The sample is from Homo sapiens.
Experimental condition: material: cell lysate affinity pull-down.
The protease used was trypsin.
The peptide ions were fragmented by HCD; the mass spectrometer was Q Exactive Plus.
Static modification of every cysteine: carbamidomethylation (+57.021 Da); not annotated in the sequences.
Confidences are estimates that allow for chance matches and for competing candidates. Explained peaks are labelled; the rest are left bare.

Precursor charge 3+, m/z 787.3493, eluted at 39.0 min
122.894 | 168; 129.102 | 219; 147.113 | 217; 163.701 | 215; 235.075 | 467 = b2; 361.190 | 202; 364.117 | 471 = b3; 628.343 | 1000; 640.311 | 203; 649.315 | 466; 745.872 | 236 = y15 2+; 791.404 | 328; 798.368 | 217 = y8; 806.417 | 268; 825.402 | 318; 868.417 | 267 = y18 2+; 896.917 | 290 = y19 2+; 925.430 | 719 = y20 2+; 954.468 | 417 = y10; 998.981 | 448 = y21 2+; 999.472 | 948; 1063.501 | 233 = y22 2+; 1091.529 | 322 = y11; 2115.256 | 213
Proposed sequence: M(+15.99)SEFGGSGTGGWVHGVSFSASGSR, good, 90%
Mods: oxidation on M1 | Chemical formula: C100H146N30O35S | Calculated monoisotopic mass: 2359.0288 Da | Error: -1.1 ppm | Share of listed intensity explained: 46% | Bonds covered: 9 of 23 | Source protein: Actin-related protein 2/3 complex subunit 1A (ARPC1A, Q92747) | Location: 195-218 | Taxon: Homo sapiens | Observed mass: 2359.026 Da | Peptide ends: one end was not made by the enzyme | Order taken from the database: M1-S2, S7-T9, G10-V13, G15-V16, S17-R24